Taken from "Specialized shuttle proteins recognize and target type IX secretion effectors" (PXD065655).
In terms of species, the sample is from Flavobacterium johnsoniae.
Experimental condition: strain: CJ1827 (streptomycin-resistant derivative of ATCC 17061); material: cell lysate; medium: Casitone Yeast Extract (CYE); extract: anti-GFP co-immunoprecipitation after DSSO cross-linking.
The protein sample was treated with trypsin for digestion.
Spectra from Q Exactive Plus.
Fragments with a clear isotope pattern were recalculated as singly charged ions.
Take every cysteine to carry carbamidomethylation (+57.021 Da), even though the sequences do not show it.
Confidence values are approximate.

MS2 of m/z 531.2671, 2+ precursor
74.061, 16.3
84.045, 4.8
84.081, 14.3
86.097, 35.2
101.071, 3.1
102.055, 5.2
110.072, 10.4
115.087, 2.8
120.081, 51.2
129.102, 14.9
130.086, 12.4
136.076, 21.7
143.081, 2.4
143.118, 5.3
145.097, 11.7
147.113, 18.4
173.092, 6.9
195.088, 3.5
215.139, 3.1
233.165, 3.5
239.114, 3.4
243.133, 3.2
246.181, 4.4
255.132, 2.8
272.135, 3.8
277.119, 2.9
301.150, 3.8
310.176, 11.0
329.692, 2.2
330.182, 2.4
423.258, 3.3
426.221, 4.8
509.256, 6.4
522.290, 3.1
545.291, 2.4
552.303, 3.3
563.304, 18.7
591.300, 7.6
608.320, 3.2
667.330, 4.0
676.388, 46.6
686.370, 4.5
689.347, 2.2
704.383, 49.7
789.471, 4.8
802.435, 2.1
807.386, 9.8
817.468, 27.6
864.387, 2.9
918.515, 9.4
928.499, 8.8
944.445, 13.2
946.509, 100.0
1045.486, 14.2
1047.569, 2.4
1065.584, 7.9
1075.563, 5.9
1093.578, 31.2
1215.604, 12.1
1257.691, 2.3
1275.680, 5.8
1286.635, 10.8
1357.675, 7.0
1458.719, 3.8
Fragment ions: 147.113 (y1), 246.181 (y2), 522.290 (y4), 129.102 (y1-H2O), 130.086 (y1-NH3), 84.045 (a1), 74.061 (imm(T)), 84.081 (imm(K-NH3)), 101.071 (imm(Q)), 102.055 (imm(E)), 120.081 (imm(F))
Top hit: [-17.0265]-QTNNVFEVK
Estimated confidence: 0.90
Modified residues: cyclisation to pyroglutamate on the N-terminus
Formula: C47H72N12O16
Precursor mass error: +0.7 ppm
Share of listed intensity explained: 20%
Bonds covered: 3 of 8
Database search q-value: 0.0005
Protein: Peptidase family M1 (SAMN05444388_101750, A0A1M5H924)
Location: 632-640
Order not fixed by the main ion series: Q1-V5, F6-E7